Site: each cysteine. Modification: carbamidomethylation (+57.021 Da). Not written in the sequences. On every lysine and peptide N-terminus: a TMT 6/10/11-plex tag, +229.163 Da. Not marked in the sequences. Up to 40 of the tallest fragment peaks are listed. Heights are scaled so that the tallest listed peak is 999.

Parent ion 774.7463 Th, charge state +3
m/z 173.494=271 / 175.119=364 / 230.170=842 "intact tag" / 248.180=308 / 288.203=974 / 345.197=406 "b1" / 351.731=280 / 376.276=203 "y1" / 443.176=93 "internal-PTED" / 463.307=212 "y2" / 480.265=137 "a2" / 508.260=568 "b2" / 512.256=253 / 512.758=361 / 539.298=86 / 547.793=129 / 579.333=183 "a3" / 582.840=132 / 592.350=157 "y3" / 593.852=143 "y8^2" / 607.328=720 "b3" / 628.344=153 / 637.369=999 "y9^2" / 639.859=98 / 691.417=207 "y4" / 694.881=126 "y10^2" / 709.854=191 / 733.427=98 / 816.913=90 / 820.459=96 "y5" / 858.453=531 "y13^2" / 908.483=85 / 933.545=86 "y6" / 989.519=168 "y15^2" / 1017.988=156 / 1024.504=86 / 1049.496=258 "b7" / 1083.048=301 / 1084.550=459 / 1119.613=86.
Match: DYVPTEDSPRLEVESK, probability 99%
Molecular formula: C96[13C]8H166N22[15N]2O35
Monoisotopic mass: 2321.2157 Da
Share of listed intensity explained: 55%

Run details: This sample is of Sus scrofa domesticus origin. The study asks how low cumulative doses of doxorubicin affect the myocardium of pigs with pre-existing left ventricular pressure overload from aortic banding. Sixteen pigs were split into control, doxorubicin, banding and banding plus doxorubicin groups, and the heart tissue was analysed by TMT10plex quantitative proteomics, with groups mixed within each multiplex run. Recorded for this sample: strain: Large White; material: myocardial tissue. The digest was prepared with trypsin. Which instrument and fragmentation? Orbitrap Fusion and HCD.